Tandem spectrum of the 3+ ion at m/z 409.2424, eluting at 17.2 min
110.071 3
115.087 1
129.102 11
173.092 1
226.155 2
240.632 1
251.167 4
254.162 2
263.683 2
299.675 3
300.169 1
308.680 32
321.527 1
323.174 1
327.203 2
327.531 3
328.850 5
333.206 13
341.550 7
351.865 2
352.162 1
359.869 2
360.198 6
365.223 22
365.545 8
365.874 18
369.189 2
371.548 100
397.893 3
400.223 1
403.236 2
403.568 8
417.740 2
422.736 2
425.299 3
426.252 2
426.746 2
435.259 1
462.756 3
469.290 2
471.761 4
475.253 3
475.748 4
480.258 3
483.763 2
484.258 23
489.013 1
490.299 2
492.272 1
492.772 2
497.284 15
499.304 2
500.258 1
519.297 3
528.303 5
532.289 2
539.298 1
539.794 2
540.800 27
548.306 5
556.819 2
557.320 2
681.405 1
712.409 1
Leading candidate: KPRDVARRDL
How sure: almost certain
Runners-up: none
Chemical formula: C51H92N20O15
Error: +0.2 ppm
Explained intensity: 22%
Organism: Homo sapiens
Neutral mass: 1224.705 Da
Peak identities: 365.22 -> y6²⁺; 422.74 -> y7²⁺; 226.16 -> b2; 497.28 -> b4; 490.30 -> b8²⁺; 712.41 -> y6-NH3; 492.27 -> y8-NH3²⁺; 540.80 -> y9-NH3²⁺; 480.26 -> b4-NH3; 240.63 -> b4-NH3²⁺; 539.30 -> b9-NH3²⁺; 469.29 -> a4; 403.57 -> precursor-NH3³⁺; 369.19 -> internal PRD

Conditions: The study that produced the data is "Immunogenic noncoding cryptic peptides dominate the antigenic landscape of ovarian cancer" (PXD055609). Derived from Homo sapiens. Recorded for this sample: clinical group: metastatic ovarian cancer; extract: HLA class I immunopeptidome. Was there a digestion step? No, the peptides were measured without protease treatment. Setup: Orbitrap Eclipse, HCD.